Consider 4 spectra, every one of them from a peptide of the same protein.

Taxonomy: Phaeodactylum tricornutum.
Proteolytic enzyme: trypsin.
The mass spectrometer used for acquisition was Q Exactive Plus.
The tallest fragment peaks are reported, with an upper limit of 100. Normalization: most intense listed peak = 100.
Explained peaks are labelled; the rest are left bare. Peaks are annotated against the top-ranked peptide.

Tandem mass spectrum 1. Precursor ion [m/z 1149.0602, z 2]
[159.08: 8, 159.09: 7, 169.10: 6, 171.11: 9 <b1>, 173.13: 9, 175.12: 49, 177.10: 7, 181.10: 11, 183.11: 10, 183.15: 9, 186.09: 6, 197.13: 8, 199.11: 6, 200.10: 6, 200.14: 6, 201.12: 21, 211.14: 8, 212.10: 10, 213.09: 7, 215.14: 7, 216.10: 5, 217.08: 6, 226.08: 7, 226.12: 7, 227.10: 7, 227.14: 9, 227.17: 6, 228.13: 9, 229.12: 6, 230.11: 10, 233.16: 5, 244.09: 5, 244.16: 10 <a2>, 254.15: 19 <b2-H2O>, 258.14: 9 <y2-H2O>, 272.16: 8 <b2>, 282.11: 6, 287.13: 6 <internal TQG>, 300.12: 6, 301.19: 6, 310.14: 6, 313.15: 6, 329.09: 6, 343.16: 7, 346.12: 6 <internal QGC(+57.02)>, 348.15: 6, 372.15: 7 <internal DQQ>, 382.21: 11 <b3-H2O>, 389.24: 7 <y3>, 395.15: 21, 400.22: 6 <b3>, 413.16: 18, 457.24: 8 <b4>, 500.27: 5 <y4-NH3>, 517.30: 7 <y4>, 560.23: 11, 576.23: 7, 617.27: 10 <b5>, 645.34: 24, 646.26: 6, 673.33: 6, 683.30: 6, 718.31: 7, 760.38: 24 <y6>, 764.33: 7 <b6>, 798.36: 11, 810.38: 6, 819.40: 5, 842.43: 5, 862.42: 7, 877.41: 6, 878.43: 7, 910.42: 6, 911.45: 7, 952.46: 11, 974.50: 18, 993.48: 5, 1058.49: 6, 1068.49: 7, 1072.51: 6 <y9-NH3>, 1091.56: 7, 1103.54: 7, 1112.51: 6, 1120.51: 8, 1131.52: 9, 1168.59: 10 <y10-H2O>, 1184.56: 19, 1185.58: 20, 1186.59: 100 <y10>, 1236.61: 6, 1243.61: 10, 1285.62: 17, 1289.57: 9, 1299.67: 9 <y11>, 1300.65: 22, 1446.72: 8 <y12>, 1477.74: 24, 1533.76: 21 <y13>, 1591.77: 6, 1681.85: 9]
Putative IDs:
#1 (+57.02)-LTQGC(+57.02)FSFLPDLTDQQIEK	fairly high, 90%

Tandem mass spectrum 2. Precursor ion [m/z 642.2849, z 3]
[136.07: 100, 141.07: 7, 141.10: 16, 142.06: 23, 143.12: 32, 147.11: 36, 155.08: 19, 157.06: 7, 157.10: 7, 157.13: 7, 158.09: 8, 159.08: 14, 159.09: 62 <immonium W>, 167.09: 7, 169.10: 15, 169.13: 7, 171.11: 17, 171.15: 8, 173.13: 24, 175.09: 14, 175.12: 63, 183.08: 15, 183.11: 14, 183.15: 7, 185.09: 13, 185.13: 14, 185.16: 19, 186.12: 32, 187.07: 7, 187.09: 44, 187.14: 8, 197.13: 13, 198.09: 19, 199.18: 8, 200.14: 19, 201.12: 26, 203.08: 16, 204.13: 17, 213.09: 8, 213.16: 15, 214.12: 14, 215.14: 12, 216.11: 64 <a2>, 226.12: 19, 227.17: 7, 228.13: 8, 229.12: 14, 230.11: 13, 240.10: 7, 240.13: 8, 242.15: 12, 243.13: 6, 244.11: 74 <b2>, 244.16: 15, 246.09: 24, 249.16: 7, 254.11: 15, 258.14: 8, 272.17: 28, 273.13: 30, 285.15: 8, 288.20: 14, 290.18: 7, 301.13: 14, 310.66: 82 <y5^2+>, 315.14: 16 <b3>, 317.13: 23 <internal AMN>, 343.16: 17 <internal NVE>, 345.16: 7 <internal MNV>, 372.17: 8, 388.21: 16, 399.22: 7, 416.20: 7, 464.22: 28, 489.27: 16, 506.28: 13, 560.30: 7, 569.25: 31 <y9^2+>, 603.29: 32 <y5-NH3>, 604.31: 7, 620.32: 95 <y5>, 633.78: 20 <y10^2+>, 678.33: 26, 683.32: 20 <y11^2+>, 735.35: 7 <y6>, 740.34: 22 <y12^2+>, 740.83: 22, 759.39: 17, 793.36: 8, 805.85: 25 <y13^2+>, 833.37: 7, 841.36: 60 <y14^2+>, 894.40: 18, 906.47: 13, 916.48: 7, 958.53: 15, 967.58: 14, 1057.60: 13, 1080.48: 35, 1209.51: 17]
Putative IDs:
#1 GWAMNVEWTDDPHPRN	high, 98%

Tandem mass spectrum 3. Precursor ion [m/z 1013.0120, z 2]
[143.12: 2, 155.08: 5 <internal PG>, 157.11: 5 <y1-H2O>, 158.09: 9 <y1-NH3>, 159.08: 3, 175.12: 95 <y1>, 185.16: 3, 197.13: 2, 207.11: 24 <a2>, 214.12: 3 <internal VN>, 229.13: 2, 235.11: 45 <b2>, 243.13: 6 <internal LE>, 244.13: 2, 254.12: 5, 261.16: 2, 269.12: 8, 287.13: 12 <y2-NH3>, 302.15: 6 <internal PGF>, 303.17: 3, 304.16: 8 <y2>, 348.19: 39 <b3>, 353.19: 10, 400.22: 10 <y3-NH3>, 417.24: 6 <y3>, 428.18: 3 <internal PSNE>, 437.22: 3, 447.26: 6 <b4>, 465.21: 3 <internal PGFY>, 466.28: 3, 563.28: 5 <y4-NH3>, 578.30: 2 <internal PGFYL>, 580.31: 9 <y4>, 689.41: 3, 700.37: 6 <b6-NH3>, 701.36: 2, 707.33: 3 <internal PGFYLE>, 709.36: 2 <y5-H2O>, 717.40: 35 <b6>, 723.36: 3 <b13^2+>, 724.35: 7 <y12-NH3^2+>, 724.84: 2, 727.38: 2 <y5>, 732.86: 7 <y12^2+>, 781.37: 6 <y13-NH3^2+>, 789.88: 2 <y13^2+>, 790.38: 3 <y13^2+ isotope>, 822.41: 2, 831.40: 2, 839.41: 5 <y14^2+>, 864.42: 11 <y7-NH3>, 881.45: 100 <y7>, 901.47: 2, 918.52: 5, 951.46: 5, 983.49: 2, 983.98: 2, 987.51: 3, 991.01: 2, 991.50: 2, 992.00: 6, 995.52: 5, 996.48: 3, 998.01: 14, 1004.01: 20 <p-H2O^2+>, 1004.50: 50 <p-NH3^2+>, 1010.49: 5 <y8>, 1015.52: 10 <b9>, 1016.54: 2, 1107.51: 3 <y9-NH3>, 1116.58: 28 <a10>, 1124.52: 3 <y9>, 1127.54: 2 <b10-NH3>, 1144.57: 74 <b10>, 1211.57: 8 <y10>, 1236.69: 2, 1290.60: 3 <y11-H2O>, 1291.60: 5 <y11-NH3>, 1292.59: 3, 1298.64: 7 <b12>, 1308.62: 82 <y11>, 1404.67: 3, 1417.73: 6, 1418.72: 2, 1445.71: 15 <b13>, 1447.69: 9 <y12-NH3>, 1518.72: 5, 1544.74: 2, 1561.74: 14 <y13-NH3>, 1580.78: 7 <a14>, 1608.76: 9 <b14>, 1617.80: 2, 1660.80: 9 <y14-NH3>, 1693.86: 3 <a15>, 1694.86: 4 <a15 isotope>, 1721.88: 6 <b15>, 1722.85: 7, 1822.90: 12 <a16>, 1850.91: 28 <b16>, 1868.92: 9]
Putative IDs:
#1 SFIVNRPSNEPGFYLER	high, 99%

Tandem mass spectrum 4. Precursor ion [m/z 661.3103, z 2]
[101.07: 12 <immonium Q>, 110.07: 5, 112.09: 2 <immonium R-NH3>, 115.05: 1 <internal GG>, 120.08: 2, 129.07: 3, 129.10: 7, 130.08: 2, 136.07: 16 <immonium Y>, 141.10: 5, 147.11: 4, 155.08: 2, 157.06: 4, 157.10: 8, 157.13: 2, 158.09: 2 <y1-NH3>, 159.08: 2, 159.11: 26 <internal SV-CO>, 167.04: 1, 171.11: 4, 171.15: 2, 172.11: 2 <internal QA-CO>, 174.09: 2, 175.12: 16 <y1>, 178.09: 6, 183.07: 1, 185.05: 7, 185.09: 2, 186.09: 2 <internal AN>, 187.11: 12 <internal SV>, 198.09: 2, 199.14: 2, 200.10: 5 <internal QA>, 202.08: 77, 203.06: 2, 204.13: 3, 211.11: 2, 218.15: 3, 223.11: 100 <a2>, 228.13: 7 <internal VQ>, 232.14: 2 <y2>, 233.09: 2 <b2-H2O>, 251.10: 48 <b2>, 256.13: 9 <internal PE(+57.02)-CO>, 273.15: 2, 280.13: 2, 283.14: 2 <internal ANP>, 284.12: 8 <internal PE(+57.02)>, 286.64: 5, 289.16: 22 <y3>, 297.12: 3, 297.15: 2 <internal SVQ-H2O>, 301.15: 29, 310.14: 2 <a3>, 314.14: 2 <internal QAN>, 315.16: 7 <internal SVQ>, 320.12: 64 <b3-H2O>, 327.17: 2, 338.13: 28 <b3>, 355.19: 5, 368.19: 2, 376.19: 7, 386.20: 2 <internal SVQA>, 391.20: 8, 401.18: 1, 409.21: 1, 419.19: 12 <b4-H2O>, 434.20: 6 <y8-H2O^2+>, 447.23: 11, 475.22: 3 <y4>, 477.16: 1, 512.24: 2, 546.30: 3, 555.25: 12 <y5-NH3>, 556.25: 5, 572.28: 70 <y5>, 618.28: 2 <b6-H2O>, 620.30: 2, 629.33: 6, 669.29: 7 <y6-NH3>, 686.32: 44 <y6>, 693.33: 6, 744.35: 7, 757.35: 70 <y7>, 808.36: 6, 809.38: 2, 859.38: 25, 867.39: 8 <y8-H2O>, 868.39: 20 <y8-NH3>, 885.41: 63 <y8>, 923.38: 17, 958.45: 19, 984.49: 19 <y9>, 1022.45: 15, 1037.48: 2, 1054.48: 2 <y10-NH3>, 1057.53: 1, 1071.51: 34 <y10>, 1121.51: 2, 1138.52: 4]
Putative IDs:
#1 SYSVQANPE(+57.02)GGR	fairly high, 90%

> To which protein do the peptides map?
Multifunctional fusion protein (rbcS, Q9TK51).

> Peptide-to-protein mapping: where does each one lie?
LTQGCFSFLPDLTDQQIEK (3-21), GWAMNVEWTDDPHPRN (30-45), SFIVNRPSNEPGFYLER (97-113), SYSVQANPEGGR (127-138).

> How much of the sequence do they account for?
64/139 residues (46%).